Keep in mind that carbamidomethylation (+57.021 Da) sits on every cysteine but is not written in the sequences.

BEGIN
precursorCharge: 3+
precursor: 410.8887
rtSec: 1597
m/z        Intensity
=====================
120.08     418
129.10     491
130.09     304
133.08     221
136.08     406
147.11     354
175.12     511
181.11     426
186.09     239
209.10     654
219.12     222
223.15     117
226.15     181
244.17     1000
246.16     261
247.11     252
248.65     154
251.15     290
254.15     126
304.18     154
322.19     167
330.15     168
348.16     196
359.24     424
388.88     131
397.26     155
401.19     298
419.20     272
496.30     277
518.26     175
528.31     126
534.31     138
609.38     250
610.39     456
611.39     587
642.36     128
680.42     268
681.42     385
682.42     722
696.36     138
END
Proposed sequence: M[Oxidation]VTAVANANVPK
Confidence in the match: confident, 99%
PTMs: oxidation on M1; Molecular formula: C52H91N15O17S; Neutral mass: 1229.644 Da; Order not shown by the fragments: M1-V2, A8-V10
Interpreted peaks:
129.10 y1-H2O+
130.09 y1-NH3+
147.11 y1+
219.12 a2+
226.15 y2-H2O+
244.17 y2+
247.11 b2+
330.15 b3-H2O+
348.16 b3+
401.19 b4-H2O+
419.20 b4+
518.26 b5+
528.31 y5+
642.36 y6+
696.36 y7-NH3+

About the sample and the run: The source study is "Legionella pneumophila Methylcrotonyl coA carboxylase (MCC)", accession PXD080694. Species listed for the study: Legionella pneumophila subsp. pneumophila and Legionella pneumophila subsp. pneumophila str. Philadelphia 1. Conditions of this sample: strain: Philadelphia 1 (ATCC 33152); extract: StrepXT affinity purification, SDS-PAGE gel band. Digestion: trypsin. Mass spectrometer used: Orbitrap Exploris 240.